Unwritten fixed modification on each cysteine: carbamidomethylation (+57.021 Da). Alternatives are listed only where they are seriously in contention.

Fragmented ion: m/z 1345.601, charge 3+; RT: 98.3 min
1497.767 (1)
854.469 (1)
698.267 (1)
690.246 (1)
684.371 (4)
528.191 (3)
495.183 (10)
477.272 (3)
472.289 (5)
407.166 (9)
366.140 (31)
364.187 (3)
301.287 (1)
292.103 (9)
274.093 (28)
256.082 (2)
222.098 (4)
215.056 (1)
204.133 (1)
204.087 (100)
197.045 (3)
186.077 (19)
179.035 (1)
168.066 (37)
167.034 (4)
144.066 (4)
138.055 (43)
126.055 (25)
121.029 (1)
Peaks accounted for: no assignments
Best hit: unassigned

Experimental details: Material from Homo sapiens was analysed. Proteins were proteolysed with trypsin. Instrument: Q Exactive HF-X; fragmentation: HCD.